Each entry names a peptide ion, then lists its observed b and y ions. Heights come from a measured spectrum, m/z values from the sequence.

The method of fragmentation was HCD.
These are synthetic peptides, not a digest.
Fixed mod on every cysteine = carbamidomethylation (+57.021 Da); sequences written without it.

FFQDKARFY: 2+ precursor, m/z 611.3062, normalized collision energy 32
182.081	8	y1
295.144	29	b2
329.150	8	y2
342.695	3	y5 2+
400.208	4	y6 2+
423.203	7	b3
447.235	18	b7 2+
464.238	22	y7 2+
485.251	18	y3
537.772	84	y8 2+
556.288	49	y4
666.325	1	b5
684.383	73	y5
737.362	2	b6
799.410	92	y6
893.463	5	b7
927.468	100	y7
1074.537	14	y8

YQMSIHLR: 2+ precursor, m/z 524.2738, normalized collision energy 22
175.119	4	y1
288.203	5	y2
292.129	70	b2
378.713	5	y6 2+
423.170	7	b3
425.262	12	y3
442.742	15	y7 2+
510.202	4	b4
538.346	7	y4
623.286	1	b5
625.378	28	y5
756.419	100	y6
760.345	3	b6
873.429	4	b7
884.477	1	y7

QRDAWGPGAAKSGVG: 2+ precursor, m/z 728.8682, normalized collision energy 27
400.194	13	b3
447.256	24	y5
470.225	17	b9 2+
518.293	18	y6
569.791	17	b11 2+
613.307	61	b12 2+
641.818	56	b13 2+
657.310	43	b5
691.352	95	b14 2+
714.332	30	b6
743.405	22	y9
800.426	29	y10
939.443	35	b9
1010.480	100	b10
1138.575	26	b11

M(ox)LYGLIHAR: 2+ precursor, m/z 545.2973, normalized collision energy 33
175.119	20	y1
246.156	8	y2
248.653	1	y4 2+
261.127	23	b2
333.706	3	y6 2+
383.215	19	y3
415.238	8	y7 2+
424.190	13	b3
471.780	3	y8 2+
481.212	3	b4
496.299	23	y4
594.296	2	b5
609.383	10	y5
666.405	75	y6
829.468	100	y7
942.552	12	y8

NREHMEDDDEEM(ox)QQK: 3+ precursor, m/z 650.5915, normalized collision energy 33
147.113	14	y1
269.130	36	b4 2+
271.151	8	b2
275.171	8	y2
334.650	22	b5 2+
399.172	40	b6 2+
400.194	9	b3
456.685	36	b7 2+
514.199	27	b8 2+
537.253	100	b4
550.265	11	y4
571.712	28	b9 2+
636.233	21	b10 2+
668.293	8	b5
679.308	12	y5
700.755	25	b11 2+
808.351	12	y6
912.363	7	b7
1153.431	11	y9

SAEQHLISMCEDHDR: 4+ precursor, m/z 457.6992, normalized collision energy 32
159.076	67	b2
175.119	60	y1
214.106	27	y3 2+
271.620	18	y4 2+
277.122	3	b5 2+
290.146	28	y2
336.141	5	y5 2+
390.206	2	b7 2+
416.156	54	y6 2+
427.205	100	y3
471.540	44	y11 3+
481.676	33	y7 2+
514.226	2	y12 3+
525.192	84	y8 2+
542.232	67	y4
551.893	22	b14 3+
553.237	15	b5
557.240	8	y13 3+
580.919	15	y14 3+
581.734	42	y9 2+
638.276	21	y10 2+
666.321	10	b6
671.274	67	y5
706.806	20	y11 2+
779.405	11	b7
831.305	84	y6
866.437	2	b8
962.345	17	y7
1049.378	45	y8
1162.462	16	y9
1275.546	5	y10

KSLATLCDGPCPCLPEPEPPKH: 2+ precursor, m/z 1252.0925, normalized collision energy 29
156.077	10	y1
381.224	7	y3
400.255	7	b4
478.277	100	y4
501.303	7	b5
614.387	19	b6
704.373	37	y6
774.418	6	b7
833.415	2	y7
889.445	64	b8
930.468	43	y8
945.403	2	y16 2+
946.466	11	b9
1043.552	8	y9
1052.469	7	y18 2+
1087.987	6	y19 2+
1144.529	6	y20 2+
1174.558	13	b21 2+
1188.045	9	y21 2+
1203.550	17	b11
1300.635	15	y11
1460.633	3	b13
1460.666	3	y12
1573.717	4	b14
1614.740	6	y14

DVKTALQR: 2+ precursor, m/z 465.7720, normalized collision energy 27
175.119	6	y1
215.103	8	b2
258.145	1	b5 2+
294.677	1	y5 2+
303.178	3	y2
343.198	3	b3
358.724	100	y6 2+
408.259	65	y7 2+
416.262	9	y3
444.245	7	b4
487.299	27	y4
515.282	1	b5
588.346	78	y5
628.366	1	b6
716.441	24	y6
756.425	1	b7

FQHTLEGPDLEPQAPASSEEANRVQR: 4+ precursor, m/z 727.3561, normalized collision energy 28
175.119	1	y1
276.134	1	b2
303.178	1	y2
372.217	1	y6 2+
413.193	2	b3
448.560	2	y12 3+
455.725	1	b8 2+
472.239	1	y13 3+
513.238	12	b9 2+
514.241	4	b4
547.276	56	y15 3+
569.780	6	b10 2+
588.292	1	y10 2+
623.810	1	y11 2+
627.325	3	b5
634.301	5	b11 2+
672.337	34	y12 2+
698.679	1	y19 3+
707.855	17	y13 2+
756.367	7	b6
771.885	6	y14 2+
782.376	1	b14 2+
813.389	4	b7
820.411	100	y15 2+
884.932	6	y16 2+
920.450	1	y25 3+
941.474	1	y17 2+
998.988	1	y18 2+
1025.469	8	b9
1138.553	3	b10
1267.595	11	b11

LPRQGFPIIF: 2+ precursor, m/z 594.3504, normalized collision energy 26
166.086	9	y1
211.144	6	b2
279.170	37	y2
350.200	4	b6 2+
367.245	1	b3
398.727	47	b7 2+
455.269	78	b8 2+
489.307	12	y4
495.304	1	b4
511.811	48	b9 2+
537.808	2	y9 2+
552.325	1	b5
699.394	32	b6
796.446	7	b7
821.456	1	y7
909.531	100	b8
977.557	1	y8
1022.615	13	b9
1074.609	1	y9

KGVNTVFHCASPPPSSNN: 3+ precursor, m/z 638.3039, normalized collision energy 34
133.061	74	y1
247.104	19	y2
334.136	9	y3
518.221	9	y5
522.258	14	b9 2+
557.777	16	b10 2+
599.351	7	b6
601.293	100	b11 2+
615.273	7	y6
649.819	22	b12 2+
698.346	20	b13 2+
712.326	4	y7
746.420	12	b7
883.478	13	b8
1114.546	6	b10
1201.578	21	b11